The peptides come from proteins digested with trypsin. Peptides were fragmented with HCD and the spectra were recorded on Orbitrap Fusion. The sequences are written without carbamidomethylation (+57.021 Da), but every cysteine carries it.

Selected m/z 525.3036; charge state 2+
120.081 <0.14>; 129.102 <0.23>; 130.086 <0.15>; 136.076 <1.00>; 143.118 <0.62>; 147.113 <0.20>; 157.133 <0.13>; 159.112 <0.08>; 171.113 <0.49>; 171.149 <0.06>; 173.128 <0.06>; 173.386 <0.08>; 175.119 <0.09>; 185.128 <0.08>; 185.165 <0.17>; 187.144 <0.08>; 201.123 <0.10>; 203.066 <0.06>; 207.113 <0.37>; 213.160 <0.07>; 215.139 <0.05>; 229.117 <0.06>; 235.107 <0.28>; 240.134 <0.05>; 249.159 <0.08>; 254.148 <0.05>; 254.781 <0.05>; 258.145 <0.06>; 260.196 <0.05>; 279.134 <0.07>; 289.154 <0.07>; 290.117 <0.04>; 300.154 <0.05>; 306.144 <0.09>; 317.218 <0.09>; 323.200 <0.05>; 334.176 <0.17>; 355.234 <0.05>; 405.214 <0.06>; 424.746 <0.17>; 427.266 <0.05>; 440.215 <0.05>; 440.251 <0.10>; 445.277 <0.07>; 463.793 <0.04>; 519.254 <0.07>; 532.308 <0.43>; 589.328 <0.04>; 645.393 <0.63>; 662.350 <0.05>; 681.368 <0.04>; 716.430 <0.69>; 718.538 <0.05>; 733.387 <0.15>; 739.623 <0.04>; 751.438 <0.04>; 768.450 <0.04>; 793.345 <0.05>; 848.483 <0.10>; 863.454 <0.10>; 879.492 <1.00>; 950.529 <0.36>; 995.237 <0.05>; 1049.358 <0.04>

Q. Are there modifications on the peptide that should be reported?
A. No, none.

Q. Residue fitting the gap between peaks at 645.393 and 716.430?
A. The gap equals 71.037 and corresponds to alanine (A), which has a residue mass of 71.037.

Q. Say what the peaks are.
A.
147.113: y1
260.196: y2
317.218: y3
445.277: y4
532.308: y5
645.393: y6
323.200: y6++
716.430: y7
879.492: y8
440.251: y8++
950.529: y9
171.113: b2
334.176: b3
405.214: b4
733.387: b7
129.102: y1-H2O
130.086: y1-NH3
427.266: y4-H2O
258.145: y5-NH3++
143.118: a2
157.133: int(AL-CO)
173.128: int(LS-CO)
185.128: int(AL)
201.123: int(LS)
207.113: int(AY-CO)
235.107: int(AY)
306.144: int(AYA)
136.076: imm(Y)

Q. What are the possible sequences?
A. VAYALSQGLK - 99%

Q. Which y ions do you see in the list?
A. y1, y2, y3, y4, y5, y6, y7, y8 and y9.

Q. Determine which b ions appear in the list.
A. b2, b3, b4 and b7.